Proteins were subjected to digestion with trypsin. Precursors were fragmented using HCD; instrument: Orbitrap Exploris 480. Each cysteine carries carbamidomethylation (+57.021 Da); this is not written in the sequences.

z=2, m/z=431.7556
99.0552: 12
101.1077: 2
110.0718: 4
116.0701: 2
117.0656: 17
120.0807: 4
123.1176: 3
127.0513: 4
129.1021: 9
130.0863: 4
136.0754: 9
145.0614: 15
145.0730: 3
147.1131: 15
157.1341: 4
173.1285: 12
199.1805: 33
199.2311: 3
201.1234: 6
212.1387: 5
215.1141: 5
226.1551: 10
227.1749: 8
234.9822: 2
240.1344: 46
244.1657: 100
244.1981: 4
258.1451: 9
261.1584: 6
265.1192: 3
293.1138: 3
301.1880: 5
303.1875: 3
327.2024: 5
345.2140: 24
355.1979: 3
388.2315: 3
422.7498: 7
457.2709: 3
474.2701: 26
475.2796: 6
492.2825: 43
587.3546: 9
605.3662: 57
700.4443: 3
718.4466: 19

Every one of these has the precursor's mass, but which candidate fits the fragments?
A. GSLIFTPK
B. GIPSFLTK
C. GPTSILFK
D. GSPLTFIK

A, namely GSLIFTPK.

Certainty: 99%
Peaks accounted for: 244.1657 [y2+], 605.3662 [y5+], 240.1344 [b3-H2O+], 492.2825 [y4+], 199.1805 [int(LI-CO)], 474.2701 [y4-H2O+], 345.2140 [y3+], 718.4466 [y6+], 117.0656 [a2+], 147.1131 [y1+], 145.0614 [b2+], 173.1285 [int(SL-CO)], 226.1551 [y2-H2O+], 587.3546 [y5-H2O+], 258.1451 [b3+], 129.1021 [y1-H2O+], 227.1749 [int(LI)], 422.7498 [parent-H2O++], 201.1234 [int(SL)], 261.1584 [int(IF)], 327.2024 [y3-H2O+], 130.0863 [y1-NH3+], 127.0513 [b2-H2O+], 120.0807 [imm. F], 700.4443 [y6-H2O+], 303.1875 [y5++], 101.1077 [imm. K]